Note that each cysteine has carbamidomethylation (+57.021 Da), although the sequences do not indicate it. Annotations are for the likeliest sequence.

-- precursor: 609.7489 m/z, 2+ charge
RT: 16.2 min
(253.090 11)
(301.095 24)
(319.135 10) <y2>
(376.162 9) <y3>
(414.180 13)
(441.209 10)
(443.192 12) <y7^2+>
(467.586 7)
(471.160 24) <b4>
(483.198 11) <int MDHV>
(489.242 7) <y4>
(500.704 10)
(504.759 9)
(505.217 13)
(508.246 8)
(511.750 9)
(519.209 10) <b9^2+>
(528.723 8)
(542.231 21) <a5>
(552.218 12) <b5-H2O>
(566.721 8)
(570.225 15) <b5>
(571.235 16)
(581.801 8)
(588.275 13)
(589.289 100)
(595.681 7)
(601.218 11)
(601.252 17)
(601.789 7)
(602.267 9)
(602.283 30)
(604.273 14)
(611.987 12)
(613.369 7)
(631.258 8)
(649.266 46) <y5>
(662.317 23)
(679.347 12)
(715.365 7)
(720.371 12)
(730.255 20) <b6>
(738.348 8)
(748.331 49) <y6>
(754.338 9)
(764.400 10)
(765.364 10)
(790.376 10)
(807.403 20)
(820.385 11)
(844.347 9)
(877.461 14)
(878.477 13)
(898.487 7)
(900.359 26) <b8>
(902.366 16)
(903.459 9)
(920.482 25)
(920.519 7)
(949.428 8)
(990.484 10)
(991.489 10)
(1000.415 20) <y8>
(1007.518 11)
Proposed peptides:
1. SMDHVCLGHY (0.99)
Elemental formula: C51H75N15O16S2; Precursor mass error: -10.3 ppm; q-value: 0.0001; Precursor neutral mass: 1217.483 Da; Cleavage: one end was not made by the enzyme; Stretches of unproven order: S1-M2

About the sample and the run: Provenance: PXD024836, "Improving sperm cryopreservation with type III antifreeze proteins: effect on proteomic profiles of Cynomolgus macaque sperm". Washed sperm were sonicated in lysis buffer, and protein was quantified by BCA and digested with trypsin. Peptides were separated on a 25 cm C18 column with a nanoElute UHPLC and analysed label-free on a timsTOF Pro in PASEF mode. Conditions of this sample: organism: Macaca fascicularis; material: sperm. Enzyme: trypsin. What were the spectra measured on? timsTOF Pro.